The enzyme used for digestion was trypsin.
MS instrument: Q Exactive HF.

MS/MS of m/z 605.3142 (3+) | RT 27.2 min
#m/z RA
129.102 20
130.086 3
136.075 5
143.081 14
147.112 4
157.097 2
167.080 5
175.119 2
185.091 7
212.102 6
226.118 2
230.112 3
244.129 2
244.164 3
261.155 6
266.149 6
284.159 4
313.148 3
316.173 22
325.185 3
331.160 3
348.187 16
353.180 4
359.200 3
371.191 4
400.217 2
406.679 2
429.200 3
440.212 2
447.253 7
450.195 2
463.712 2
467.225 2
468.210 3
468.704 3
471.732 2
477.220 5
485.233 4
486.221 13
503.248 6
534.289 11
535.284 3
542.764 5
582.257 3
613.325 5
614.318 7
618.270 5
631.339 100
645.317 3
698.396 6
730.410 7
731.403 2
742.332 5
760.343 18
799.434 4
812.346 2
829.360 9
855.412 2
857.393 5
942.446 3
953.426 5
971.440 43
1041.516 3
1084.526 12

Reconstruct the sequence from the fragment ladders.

The precursor m/z of 605.3142 at charge 3+ translates to a neutral mass of 1812.921 Da.

Series: y; read from: C-terminus; start: water plus a proton (19.018):
y1 147.112: +128.094 = K
y2 261.155: +114.043 = N
y3 348.187: +87.032 = S
y4 447.253: +99.066 = V
y5 534.289: +87.036 = S
y6 631.339: +97.050 = P
y7 730.410: +99.071 = V
Beyond the last y ion, up to the whole peptide (MH+): 1083.52 = a gap, left open

b series from the N-terminal end, starting value H+ (1.007):
b2 143.081: +142.074 = perhaps A + A
b3 230.112: +87.031 = S
b? 645.317: +415.205 = a gap, left open
b? 760.343: +115.026 = D
b? 857.393: +97.050 = P
b? 971.440: +114.047 = N
b? 1084.526: +113.086 = L/I

Putting the steps together: (142.074 Da)S(415.205 Da)DPNLVPSVSNK. This is not a full sequence. Leu and Ile weigh the same, so both are written L.

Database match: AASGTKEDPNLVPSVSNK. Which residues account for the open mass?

Gap 142.074 -> AA (142.074)
Gap 415.205 -> GTKE (415.207)
Whole peptide: calculated 1812.922 Da, measured 1812.921.

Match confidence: near certain, 99%
Assigned peaks: 129.102 is y1-H2O | 130.086 is y1-NH3 | 143.081 is b2 | 147.112 is y1 | 157.097 is int PS-CO | 167.080 is int PS-H2O | 185.091 is int PS | 212.102 is b3-H2O | 230.112 is b3 | 244.129 is y2-NH3 | 261.155 is y2 | 266.149 is int VPS-H2O | 284.159 is int VPS | 316.173 is y6(2+) | 325.185 is int PNL | 331.160 is y3-NH3 | 348.187 is y3 | 371.191 is int PSVS | 429.200 is b9(2+) | 440.212 is int DPNL | 447.253 is y4 | 477.220 is b10-H2O(2+) | 485.233 is int PSVSN | 486.221 is b10(2+) | 534.289 is y5 | 542.764 is b11(2+) | 613.325 is y6-H2O | 614.318 is y6-NH3 | 631.339 is y6 | 645.317 is b7 | 730.410 is y7 | 742.332 is b8-H2O | 760.343 is b8 | 857.393 is b9 | 953.426 is b10-H2O | 971.440 is b10 | 1084.526 is b11